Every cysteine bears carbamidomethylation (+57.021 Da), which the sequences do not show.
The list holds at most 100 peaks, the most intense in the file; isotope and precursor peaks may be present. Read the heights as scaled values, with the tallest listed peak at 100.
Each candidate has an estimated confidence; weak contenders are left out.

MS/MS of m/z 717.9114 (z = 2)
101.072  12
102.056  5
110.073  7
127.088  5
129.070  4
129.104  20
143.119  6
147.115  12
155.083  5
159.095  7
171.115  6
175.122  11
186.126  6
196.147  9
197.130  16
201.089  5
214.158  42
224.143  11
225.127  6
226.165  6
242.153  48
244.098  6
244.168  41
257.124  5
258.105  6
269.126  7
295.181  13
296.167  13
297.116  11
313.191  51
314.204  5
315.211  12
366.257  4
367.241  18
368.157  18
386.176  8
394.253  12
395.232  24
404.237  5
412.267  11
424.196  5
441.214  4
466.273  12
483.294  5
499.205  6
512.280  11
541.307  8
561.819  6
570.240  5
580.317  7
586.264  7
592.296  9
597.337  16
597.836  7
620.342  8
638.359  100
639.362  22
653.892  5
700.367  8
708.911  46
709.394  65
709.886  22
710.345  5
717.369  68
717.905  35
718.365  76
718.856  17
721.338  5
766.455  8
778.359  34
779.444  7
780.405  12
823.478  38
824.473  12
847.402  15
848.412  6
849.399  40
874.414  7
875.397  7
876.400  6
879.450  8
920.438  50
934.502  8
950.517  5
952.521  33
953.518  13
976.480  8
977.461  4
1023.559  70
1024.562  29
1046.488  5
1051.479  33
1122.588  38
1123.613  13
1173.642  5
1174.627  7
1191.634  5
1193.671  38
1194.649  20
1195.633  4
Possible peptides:
1) QLAVAEGKPPEAPK	99%
Modified residues: none | Elemental formula: C64H107N17O20 | Calculated mass: 1433.7878 Da | Precursor mass error: +14.2 ppm | Backbone bonds with an ion: 10 of 13 | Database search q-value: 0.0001 | Protein: Methionine--tRNA ligase, cytoplasmic (MARS1, P56192) | Protein positions: 882-895 | Neutral mass: 1433.808 Da
Assignments:
| m/z | ion |
|---|---|
| 101.072 | a1+ |
| 102.056 | immonium E |
| 129.104 | y1-H2O+ |
| 143.119 | int AV-CO |
| 147.115 | y1+ |
| 171.115 | int AV |
| 186.126 | int GK |
| 201.089 | int AE |
| 214.158 | a2+ |
| 224.143 | b2-H2O+ |
| 225.127 | b2-NH3+ |
| 242.153 | b2+ |
| 244.168 | y2+ |
| 295.181 | b3-H2O+ |
| 296.167 | b3-NH3+ |
| 313.191 | b3+ |
| 394.253 | b4-H2O+ |
| 395.232 | b4-NH3+ |
| 466.273 | b5-NH3+ |
| 483.294 | b5+ |
| 512.280 | y10++ |
| 541.307 | y5+ |
| 561.819 | y11++ |
| 597.337 | y12++ |
| 597.836 | y12++ isotope |
| 620.342 | y6-H2O+ |
| 638.359 | y6+ |
| 639.362 | y6+ isotope |
| 708.911 | precursor-H2O++ |
| 709.394 | precursor-NH3++ |
| 717.905 | precursor++ |
| 766.455 | y7+ |
| 779.444 | b8-H2O+ |
| 823.478 | y8+ |
| 934.502 | y9-H2O+ |
| 952.521 | y9+ |
| 953.518 | y9+ isotope |
| 1023.559 | y10+ |
| 1024.562 | y10+ isotope |
| 1173.642 | b12-H2O+ |
| 1174.627 | b12-NH3+ |
| 1193.671 | y12+ |

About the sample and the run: Source species: Homo sapiens. The digesting enzyme was trypsin. Fragmentation was carried out by HCD, with Q Exactive as the instrument.